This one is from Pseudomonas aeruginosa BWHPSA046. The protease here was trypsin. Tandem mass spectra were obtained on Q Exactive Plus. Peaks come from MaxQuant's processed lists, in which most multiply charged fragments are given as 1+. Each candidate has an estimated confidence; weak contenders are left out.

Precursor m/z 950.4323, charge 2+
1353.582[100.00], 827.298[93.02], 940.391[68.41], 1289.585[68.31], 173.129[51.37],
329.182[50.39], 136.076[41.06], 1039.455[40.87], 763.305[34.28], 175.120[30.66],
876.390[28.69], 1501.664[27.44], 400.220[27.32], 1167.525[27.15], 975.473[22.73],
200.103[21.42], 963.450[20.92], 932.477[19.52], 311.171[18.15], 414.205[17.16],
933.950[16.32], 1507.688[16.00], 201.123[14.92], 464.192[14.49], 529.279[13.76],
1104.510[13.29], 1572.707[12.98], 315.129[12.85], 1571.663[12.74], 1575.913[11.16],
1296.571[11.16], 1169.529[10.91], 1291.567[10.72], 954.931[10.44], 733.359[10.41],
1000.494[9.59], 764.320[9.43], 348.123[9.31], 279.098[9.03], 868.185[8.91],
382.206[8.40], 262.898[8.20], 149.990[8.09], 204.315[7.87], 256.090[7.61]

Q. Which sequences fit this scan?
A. SIQAFGEQVISEM(ox)C(cam)ER
Probability correct: 0.99
Competing matches: n/a

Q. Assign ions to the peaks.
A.
- 175.120: y1 +R
- 464.192: y3 +C(cam)E
- 827.298: y6 +SEM(ox)
- 940.391: y7 +I
- 1039.455: y8 +V
- 1167.525: y9 +Q
- 1296.571: y10 +E
- 1353.582: y11 +G
- 1571.663: y13 +AF
- 201.123: b2 +SI
- 329.182: b3 +Q
- 400.220: b4 +A
- 733.359: b7 +FGE
- 763.305: y6-CH4SO
- 876.390: y7-CH4SO
- 1289.585: y11-CH4SO
- 1507.688: y13-CH4SO
- 311.171: b3-H2O
- 382.206: b4-H2O
- 529.279: b5-H2O
- 173.129: a2
- 200.103: int QA
- 315.129: int GEQ

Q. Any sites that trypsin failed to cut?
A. It has none.

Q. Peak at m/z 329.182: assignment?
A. The ion b3 gives the peak at m/z 329.182; it corresponds to the first 3 residues (SIQ), charge 1+.